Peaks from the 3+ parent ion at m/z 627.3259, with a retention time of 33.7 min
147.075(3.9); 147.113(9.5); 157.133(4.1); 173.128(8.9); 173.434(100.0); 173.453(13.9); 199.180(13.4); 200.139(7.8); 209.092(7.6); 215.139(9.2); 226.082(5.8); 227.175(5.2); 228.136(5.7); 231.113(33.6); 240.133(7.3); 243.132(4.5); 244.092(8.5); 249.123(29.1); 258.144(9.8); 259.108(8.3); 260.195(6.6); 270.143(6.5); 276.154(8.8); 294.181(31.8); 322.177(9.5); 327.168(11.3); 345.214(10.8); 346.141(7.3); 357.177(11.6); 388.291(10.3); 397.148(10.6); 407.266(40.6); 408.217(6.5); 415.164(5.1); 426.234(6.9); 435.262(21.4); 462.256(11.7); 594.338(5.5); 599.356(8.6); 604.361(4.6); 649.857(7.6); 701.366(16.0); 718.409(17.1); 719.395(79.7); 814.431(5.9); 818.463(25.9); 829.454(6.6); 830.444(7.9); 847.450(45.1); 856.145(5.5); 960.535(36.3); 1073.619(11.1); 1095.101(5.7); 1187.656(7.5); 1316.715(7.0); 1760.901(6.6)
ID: EFSSIENLIENTDKLK
Certainty: 0.50
Lower-ranked matches: EFSSIENLLENTDKLK, 0.50
The I/L forms fit the peaks equally well.
Ion assignments, assuming the first:
147.113  y1
249.123  a2
259.108  b2-H2O
260.195  y2
346.141  b3-H2O
357.177  IEN internal
388.291  y3
594.338  y10++
604.361  y5
649.857  y11-H2O++
718.409  y6
847.450  y7
960.535  y8
1073.619  y9
1187.656  y10
1316.715  y11

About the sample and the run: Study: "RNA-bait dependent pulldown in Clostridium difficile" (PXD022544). The biological source of the sample is Clostridioides difficile 630. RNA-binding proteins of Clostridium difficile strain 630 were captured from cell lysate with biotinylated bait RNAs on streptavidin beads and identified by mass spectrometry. Bait RNAs coupled to adaptor-biotin streptavidin Dynabeads M-270; lysate applied, washed, eluted with LDS sample buffer; LC-MS/MS on Orbitrap Fusion. Sample details: strain: 630; material: cell lysate; extract: RNA-bait pull-down eluate (streptavidin beads). Protein digestion was performed with trypsin. Instrument used: Orbitrap Fusion. Fragmentation used: HCD.